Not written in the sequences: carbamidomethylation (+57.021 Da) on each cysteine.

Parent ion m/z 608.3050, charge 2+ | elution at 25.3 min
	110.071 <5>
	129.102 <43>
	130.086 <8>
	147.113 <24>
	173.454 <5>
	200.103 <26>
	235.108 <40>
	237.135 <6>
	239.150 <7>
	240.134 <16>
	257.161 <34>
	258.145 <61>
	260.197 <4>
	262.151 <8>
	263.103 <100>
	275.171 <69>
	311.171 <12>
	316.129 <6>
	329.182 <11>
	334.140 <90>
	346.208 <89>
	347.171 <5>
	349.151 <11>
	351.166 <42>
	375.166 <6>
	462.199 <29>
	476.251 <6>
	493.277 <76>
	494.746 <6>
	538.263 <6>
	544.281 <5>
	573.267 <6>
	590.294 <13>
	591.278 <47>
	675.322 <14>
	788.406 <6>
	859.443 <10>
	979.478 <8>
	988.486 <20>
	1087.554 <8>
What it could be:
  VHSVMEASVEK (60%)
Neutral mass: 1214.595 Da
Peaks accounted for: {"y1": 147.113, "y9": 979.478, "b2": 237.135, "y1-H2O": 129.102, "y1-NH3": 130.086, "y2-H2O": 258.145, "immonium H": 110.071}
Probably mixed in: KVEALHFESR, 2+, precursor 608.33. Ions: y2 262.151, y4 538.263, y5 675.322, y6 788.406, y7 859.443, y8 988.486, y9 1087.554

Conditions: The study's record names Sulfurospirillum multivorans and Sulfurospirillum cavolei NBRC 109482. Sample details: material: cells; extract: crude extract, short SDS gel cleanup. Digest: trypsin. Instrument used: Orbitrap Fusion. Fragmentation used: HCD.